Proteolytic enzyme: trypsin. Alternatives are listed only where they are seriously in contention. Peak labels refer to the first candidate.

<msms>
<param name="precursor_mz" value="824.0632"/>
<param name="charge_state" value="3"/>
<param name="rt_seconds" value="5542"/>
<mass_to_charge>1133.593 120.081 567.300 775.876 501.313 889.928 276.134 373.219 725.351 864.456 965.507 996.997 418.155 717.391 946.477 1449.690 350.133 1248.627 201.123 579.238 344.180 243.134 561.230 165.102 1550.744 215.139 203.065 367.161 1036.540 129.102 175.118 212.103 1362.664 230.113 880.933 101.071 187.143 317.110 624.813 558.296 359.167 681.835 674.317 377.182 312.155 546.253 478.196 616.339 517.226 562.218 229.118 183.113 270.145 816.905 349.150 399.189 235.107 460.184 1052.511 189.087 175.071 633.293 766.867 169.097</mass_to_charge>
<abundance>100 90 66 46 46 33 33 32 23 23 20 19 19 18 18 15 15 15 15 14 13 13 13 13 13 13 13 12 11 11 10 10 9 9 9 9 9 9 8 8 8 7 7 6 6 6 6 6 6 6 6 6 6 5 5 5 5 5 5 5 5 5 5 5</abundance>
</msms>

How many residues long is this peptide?
Number of residues: 22.

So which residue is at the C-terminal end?
R, arginine.

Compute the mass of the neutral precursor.
2469.168 Da, obtained as 3 × (m/z − 1.00728).

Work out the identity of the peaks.
175.118 is y1 +R, 373.219 is y3 +PT, 501.313 is y4 +K, 616.339 is y5 +D, 717.391 is y6 +T, 864.456 is y7 +F, 965.507 is y8 +T, 1036.540 is y9 +A, 1133.593 is y10 +P, 567.300 is y10++, 1248.627 is y11 +D, 624.813 is y11++, 1362.664 is y12 +N, 681.835 is y12++, 1449.690 is y13 +S, 725.351 is y13++, 1550.744 is y14 +T, 775.876 is y14++, 889.928 is y16++ +EV, 946.477 is y17++ +L, 996.997 is y18++ +T, 203.065 is b2 +SD, 350.133 is b3 +F, 478.196 is b4 +Q, 579.238 is b5 +T, 558.296 is y10-H2O++, 766.867 is y14-H2O++, 880.933 is y16-H2O++, 1052.511 is y19-NH3++, 460.184 is b4-H2O, 561.230 is b5-H2O, 562.218 is b5-NH3, 674.317 is b6-H2O, 175.071 is a2, 169.097 is int(PA), 183.113 is int(VT-H2O), 187.143 is int(TL-CO), 189.087 is int(TS), 201.123 is int(VT), 212.103 is int(QT-H2O), 215.139 is int(TL), 229.118 is int(EV), 230.113 is int(QT), 243.134 is int(LE), 270.145 is int(PAT), 276.134 is int(FQ), 317.110 is int(SND), 344.180 is int(TLE), 377.182 is int(FQT), 418.155 is int(TSND), 101.071 is immonium Q, 120.081 is immonium F

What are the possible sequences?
{"SDFQTLEVTSNDPATFTDKPTR": "secure"}

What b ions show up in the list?
b2, b3, b4 and b5.

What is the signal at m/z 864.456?
Ion: y7. m/z: 864.456. Corresponds to the last 7 residues (FTDKPTR), charge 1+.